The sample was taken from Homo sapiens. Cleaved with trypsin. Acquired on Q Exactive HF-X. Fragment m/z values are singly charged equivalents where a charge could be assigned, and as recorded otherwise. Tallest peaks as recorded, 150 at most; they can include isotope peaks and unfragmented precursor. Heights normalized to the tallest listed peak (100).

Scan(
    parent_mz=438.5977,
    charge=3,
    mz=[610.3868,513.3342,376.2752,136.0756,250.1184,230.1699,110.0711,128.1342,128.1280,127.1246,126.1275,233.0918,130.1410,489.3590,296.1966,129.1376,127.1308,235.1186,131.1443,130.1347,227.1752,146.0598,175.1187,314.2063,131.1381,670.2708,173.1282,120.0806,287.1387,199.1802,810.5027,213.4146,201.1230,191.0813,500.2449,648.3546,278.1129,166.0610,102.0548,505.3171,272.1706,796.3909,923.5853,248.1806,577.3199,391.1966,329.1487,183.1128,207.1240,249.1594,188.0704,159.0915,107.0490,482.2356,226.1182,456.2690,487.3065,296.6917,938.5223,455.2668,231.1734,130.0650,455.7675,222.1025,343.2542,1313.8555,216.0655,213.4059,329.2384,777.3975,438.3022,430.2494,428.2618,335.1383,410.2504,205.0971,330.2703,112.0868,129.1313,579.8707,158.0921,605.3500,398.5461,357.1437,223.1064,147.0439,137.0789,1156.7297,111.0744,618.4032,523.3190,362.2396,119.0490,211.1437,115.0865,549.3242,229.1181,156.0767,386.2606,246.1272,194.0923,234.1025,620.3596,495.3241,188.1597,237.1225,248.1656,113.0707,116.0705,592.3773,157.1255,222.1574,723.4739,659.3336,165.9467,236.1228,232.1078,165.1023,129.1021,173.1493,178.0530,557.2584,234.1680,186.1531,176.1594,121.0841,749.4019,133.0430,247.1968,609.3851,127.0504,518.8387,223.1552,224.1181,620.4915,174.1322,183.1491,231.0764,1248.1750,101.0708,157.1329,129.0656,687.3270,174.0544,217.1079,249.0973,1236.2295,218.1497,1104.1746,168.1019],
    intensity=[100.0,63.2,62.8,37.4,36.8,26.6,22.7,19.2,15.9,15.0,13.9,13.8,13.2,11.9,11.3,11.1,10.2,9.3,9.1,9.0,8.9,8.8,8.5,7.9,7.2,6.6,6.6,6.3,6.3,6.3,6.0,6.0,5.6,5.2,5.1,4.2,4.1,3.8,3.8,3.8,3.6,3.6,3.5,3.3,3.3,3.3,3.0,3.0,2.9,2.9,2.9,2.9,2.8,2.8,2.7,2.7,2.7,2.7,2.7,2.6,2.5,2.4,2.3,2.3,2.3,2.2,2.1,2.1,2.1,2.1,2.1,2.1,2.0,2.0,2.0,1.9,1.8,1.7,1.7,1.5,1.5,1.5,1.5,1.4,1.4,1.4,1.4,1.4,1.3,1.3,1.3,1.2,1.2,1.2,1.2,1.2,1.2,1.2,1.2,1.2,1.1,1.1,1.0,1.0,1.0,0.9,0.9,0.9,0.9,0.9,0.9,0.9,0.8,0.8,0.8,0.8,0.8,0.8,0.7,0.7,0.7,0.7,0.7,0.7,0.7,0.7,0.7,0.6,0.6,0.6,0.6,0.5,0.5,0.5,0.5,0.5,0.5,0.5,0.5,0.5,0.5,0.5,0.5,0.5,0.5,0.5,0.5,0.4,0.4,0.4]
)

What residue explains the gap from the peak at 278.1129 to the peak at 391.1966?
gap=113.0837; residue=leucine or isoleucine (L/I); residue mass=113.0841

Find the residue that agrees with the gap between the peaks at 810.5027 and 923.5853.
Measured gap 113.0826 versus residue mass 113.0841: a match to leucine or isoleucine (L/I).

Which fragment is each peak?
- imm H, 110.0711
- imm H isotope, 111.0744
- reporter, 126.1275
- reporter, 127.1246
- reporter, 127.1308
- reporter, 128.1280
- reporter, 128.1342
- reporter, 129.1313
- reporter, 129.1376
- reporter, 130.1347
- reporter, 130.1410
- reporter, 131.1381
- reporter, 131.1443
- imm Y, 136.0756
- imm Y isotope, 137.0789
- int LS-CO, 173.1282
- int LS-CO isotope, 174.1322
- int LS-H2O, 183.1128
- int LP-CO, 183.1491
- int LL-CO, 199.1802
- int LS, 201.1230
- int PH-CO, 207.1240
- int LP, 211.1437
- int LL, 227.1752
- tag ion, 230.1699
- tag ion isotope, 231.1734
- int PH, 235.1186
- int PH isotope, 236.1228
- a_2, 250.1184
- b_2, 278.1129
- int LLS-H2O, 296.1966
- int LLS, 314.2063
- y_4++, 362.2396
- y_1, 376.2752
- b_3, 391.1966
- y_2-H2O, 495.3241
- y_2, 513.3342
- y_7++, 518.8387
- y_3-H2O, 592.3773
- y_3, 610.3868
- y_4, 723.4739
- y_5, 810.5027
- y_6, 923.5853

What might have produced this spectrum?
{"NYLLSLPHK[TMT6plex]": "99%"}

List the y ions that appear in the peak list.
y1, y2, y3, y4, y5, y6 and y7.

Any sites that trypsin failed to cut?
None present.